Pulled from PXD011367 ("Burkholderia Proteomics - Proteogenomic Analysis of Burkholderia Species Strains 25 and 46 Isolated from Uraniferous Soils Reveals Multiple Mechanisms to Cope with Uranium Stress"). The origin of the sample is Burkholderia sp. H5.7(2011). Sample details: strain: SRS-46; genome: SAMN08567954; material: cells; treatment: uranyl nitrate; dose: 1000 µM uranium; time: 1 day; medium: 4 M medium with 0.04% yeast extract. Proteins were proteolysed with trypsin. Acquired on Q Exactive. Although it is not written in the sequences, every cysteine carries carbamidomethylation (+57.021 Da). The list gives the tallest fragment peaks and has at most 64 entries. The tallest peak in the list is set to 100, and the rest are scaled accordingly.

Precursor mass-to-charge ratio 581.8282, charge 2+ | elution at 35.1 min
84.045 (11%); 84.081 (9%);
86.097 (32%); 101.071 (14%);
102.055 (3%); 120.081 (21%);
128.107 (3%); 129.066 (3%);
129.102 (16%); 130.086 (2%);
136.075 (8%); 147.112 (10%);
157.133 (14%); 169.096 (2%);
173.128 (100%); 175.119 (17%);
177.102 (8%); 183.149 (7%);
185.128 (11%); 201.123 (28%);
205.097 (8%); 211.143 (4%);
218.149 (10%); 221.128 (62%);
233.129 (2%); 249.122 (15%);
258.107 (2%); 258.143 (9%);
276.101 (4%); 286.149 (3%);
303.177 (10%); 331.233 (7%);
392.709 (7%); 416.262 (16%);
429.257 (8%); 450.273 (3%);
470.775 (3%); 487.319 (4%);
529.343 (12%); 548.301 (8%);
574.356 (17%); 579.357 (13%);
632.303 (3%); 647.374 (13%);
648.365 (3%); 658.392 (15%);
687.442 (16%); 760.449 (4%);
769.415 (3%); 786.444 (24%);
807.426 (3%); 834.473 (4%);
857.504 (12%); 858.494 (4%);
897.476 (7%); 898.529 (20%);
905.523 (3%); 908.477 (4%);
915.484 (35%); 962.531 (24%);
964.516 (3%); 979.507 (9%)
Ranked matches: {"TVGAM[+15.9949]LSGVIAK": "99%"}
Theoretical neutral mass: 1161.6427 Da; Matched intensity: 41%; Bonds covered: 9 of 11; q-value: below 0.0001; Measured neutral mass: 1161.642 Da
Interpreted peaks:
  84.081 imm(K-NH3)
  86.097 imm(L/I)
  129.102 y1-H2O
  130.086 y1-NH3
  147.112 y1
  173.128 a2
  201.123 b2
  218.149 y2
  258.143 b3
  276.101 int. GAM[+15.9949]
  331.233 y3
  487.319 y5
  574.356 y6
  687.442 y7
  834.473 y8
  898.529 y10-CH4SO
  962.531 y10
Probable second peptide in the scan: TFEQEIIQR, charge 2, m/z 582.31; its peaks: y1 175.119, b2 249.122, y2 303.177, y3 416.262, y4 529.343, y6 786.444, y7 915.484